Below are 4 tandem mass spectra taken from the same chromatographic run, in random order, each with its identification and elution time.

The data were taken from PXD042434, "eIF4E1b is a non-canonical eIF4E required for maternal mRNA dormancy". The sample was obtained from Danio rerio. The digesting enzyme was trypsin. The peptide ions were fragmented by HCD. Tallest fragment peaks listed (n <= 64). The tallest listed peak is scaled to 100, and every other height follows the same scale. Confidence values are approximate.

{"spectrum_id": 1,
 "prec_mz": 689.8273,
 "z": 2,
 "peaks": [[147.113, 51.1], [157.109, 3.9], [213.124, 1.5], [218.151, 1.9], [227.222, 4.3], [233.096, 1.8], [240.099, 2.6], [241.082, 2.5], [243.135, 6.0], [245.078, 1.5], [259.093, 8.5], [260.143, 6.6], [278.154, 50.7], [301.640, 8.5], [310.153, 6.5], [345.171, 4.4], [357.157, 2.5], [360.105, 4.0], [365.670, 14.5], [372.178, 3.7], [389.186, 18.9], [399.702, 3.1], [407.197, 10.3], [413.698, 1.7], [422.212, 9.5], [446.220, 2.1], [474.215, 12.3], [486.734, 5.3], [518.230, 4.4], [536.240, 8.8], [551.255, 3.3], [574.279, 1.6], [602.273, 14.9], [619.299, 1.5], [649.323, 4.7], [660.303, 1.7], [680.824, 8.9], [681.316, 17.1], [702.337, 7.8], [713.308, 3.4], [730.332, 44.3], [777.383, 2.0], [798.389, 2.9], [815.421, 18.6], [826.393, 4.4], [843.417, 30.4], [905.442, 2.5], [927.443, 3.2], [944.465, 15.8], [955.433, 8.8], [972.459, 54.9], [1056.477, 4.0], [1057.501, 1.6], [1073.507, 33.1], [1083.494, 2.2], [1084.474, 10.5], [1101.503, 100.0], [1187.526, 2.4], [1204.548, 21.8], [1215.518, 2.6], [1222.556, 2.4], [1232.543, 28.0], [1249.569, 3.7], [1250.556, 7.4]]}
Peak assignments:
y1 +K 147.113
y2 +M 278.154
y3 +E 407.197
y4 +E 536.240
y5 +L 649.323
y6 +Q 777.383
y7 +Q 905.442
y10 +GME 1222.556
b3 +RGM 345.171
b4 +E 474.215
b5 +Q 602.273
b5(2+) 301.640
b6 +Q 730.332
b6(2+) 365.670
b7 +L 843.417
b7(2+) 422.212
b8 +E 972.459
b8(2+) 486.734
b9 +E 1101.503
b9(2+) 551.255
b10 +M 1232.543
y2-H2O 260.143
y3-H2O 389.186
y4-H2O 518.230
b6-NH3 713.308
b6-NH3(2+) 357.157
b7-NH3 826.393
b7-NH3(2+) 413.698
b8-NH3 955.433
b9-H2O 1083.494
b9-NH3 1084.474
b10-NH3 1215.518
a4 446.220
a5 574.279
a6 702.337
a7 815.421
a8 944.465
a9 1073.507
a10 1204.548
precursor-H2O(2+) 680.824
precursor-NH3(2+) 681.316
int. EE-H2O 241.082
int. LE 243.135
int. EE 259.093
int. LEE 372.178
Ranking:
* RGMEQQLEEMK: 99%
RT: 43.9 min

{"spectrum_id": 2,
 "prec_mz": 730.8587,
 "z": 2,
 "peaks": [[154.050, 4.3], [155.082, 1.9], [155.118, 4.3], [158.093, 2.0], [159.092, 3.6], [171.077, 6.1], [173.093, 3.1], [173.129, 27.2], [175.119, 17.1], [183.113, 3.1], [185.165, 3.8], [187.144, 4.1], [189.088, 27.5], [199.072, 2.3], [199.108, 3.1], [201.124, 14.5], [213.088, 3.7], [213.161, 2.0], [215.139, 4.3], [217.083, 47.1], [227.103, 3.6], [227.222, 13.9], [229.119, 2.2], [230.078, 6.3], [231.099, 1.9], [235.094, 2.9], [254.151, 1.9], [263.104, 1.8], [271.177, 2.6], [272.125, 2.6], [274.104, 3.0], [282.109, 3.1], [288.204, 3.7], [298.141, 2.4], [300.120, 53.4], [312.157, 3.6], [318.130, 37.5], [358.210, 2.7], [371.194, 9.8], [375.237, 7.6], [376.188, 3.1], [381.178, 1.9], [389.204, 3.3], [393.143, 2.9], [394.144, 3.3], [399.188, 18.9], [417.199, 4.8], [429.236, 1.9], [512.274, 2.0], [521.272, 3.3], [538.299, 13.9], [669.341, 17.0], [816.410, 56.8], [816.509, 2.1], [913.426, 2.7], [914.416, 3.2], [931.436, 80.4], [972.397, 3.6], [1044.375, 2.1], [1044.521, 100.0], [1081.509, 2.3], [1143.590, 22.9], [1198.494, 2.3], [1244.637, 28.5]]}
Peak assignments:
y1 +R 175.119
y2 +L 288.204
y3 +S 375.237
y4 +Y 538.299
y5 +M 669.341
y6 +F 816.410
y7 +D 931.436
y8 +L 1044.521
y9 +V 1143.590
y10 +T 1244.637
b2 +SE 217.083
b3 +T 318.130
b4 +V 417.199
y1-NH3 158.093
y2-NH3 271.177
y3-NH3 358.210
y4-NH3 521.272
y7-H2O 913.426
y7-NH3 914.416
b2-H2O 199.072
b3-H2O 300.120
b4-H2O 399.188
b5-H2O 512.274
a2 189.088
a4 389.204
int. TV-CO 173.129
int. TV-H2O 183.113
int. VL-CO 185.165
int. TV 201.124
int. ET-H2O 213.088
int. VL 213.161
int. LD 229.119
int. ET 231.099
int. DF 263.104
int. LDF 376.188
int. DFM 394.144
int. TVLD 429.236
Ranking:
* SETVLDFMYSLR: 99%
RT: 119.3 min

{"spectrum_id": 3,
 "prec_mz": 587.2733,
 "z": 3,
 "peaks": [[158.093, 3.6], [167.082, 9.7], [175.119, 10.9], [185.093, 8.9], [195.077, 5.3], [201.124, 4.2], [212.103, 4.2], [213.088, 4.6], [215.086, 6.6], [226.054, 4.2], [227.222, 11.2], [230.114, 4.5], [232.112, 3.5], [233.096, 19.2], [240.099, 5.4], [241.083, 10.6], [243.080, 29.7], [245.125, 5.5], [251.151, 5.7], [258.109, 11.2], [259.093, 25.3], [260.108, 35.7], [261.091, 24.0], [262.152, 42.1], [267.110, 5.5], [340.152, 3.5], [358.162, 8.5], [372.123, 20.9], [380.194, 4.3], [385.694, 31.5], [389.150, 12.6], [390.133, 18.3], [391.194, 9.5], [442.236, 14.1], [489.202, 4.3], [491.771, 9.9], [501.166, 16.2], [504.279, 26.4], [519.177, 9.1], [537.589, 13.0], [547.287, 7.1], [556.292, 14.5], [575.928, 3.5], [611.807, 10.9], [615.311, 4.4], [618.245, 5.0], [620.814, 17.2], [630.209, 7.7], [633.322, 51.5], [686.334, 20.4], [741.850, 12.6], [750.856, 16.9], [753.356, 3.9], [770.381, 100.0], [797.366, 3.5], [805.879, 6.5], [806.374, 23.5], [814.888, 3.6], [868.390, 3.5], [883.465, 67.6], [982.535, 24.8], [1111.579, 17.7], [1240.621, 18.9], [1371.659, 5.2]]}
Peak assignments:
y1 +R 175.119
y2 +S 262.152
y3 +E 391.194
y4 +L 504.279
y5 +E 633.322
y6 +H 770.381
y6(2+) 385.694
y7 +L 883.465
y7(2+) 442.236
y8 +V 982.535
y8(2+) 491.771
y9 +E 1111.579
y9(2+) 556.292
y10 +E 1240.621
y10(2+) 620.814
y11 +M 1371.659
y11(2+) 686.334
y12(2+) +E 750.856
y13(2+) +Q 814.888
b2 +MQ 260.108
b3 +E 389.150
y1-NH3 158.093
y2-NH3 245.125
y5-H2O 615.311
y6-NH3 753.356
y9-H2O(2+) 547.287
y10-H2O(2+) 611.807
y12-H2O(2+) 741.850
y13-H2O(2+) 805.879
y13-NH3(2+) 806.374
b2-NH3 243.080
b3-NH3 372.123
a2 232.112
int. QE-CO 230.114
int. EM-CO 233.096
int. QE-H2O 240.099
int. EE-H2O 241.083
int. LH 251.151
int. QE 258.109
int. EE 259.093
int. EM 261.091
int. HE 267.110
int. EEV-H2O 340.152
int. EEV 358.162
int. LHE 380.194
int. EME 390.133
int. MEEV 489.202
int. EMEE 519.177
Ranking:
* MQEMEEVLHELESR: 99%
RT: 96.1 min

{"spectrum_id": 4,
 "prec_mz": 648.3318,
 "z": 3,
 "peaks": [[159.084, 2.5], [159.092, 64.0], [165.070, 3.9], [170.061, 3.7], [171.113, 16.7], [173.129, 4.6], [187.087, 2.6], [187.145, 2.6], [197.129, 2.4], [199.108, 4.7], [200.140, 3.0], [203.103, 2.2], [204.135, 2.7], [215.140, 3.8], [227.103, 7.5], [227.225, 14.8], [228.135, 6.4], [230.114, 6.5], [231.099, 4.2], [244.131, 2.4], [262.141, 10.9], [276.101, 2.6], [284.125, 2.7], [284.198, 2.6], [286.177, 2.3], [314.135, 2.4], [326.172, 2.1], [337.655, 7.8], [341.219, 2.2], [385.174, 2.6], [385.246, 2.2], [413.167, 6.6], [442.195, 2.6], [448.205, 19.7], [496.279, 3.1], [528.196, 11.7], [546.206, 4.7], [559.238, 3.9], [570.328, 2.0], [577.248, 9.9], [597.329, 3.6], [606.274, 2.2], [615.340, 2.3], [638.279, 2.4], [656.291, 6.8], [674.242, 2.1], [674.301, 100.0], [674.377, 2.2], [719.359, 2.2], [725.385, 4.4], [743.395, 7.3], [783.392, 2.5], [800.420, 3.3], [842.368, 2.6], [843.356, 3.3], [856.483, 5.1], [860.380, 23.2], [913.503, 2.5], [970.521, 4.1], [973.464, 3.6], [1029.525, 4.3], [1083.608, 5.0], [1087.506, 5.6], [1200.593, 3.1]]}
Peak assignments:
y2 +DK 262.141
y4 +GE 448.205
y5 +E 577.248
y6 +P 674.301
y6(2+) 337.655
y7 +W 860.380
y8 +L 973.464
y9 +N 1087.506
y10 +L 1200.593
b2 +VA 171.113
b3 +L 284.198
b4 +T 385.246
b6 +ET 615.340
b7 +Q 743.395
b8 +L 856.483
b9 +N 970.521
b10 +L 1083.608
y2-H2O 244.131
y5-H2O 559.238
y6-H2O 656.291
y7-H2O 842.368
y7-NH3 843.356
b5-H2O 496.279
b6-H2O 597.329
b7-H2O 725.385
int. LT-CO 187.145
int. LT-H2O 197.129
int. PE-CO 199.108
int. LN-CO 200.140
int. TE-CO 203.103
int. LT 215.140
int. PE 227.103
int. LN 228.135
int. TQ 230.114
int. TE 231.099
int. PEG 284.125
int. ALT 286.177
int. LNL 341.219
int. PEGE 413.167
int. PEGED 528.196
Imm-W 159.092
Ranking:
* VALTETQLNLWPEGEDK: 99%
RT: 93.5 min